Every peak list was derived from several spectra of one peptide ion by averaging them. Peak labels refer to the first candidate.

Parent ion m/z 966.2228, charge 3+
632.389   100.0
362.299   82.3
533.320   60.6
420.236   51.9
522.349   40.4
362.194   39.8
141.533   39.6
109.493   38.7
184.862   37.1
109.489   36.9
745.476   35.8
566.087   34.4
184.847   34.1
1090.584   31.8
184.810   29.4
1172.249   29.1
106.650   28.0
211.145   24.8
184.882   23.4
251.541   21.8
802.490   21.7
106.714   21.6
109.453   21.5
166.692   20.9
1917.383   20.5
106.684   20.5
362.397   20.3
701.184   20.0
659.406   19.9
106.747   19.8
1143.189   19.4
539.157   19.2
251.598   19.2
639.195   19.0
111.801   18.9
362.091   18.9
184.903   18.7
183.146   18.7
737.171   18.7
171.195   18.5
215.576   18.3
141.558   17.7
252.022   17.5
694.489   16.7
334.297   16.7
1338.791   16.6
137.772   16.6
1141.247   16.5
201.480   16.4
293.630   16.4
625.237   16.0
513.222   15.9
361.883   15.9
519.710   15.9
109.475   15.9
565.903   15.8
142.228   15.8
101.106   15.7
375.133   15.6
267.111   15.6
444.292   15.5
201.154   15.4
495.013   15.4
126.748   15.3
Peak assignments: 420.236 (b1+), 522.349 (y2+), 533.320 (b2+), 632.389 (b3+), 659.406 (y3+), 745.476 (b4+), 802.490 (b5+), 1090.584 (b8+)
Ranking:
  (itraq8)-DLVLGC(cam)GALLPLLNQLNEHAK(itraq8) (good, 90%)
Mods: an iTRAQ 8-plex tag on the N-terminus, carbamidomethylation on C6 and an iTRAQ 8-plex tag on K21
Formula: C115[13C]14H218N34[15N]2O36S
Theoretical neutral mass: 2895.6466 Da
Order not fixed by the main ion series: C6-A8, L9-E18, A20-K21

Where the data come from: The sample derives from Arabidopsis thaliana. Fragmentation was carried out by HCD.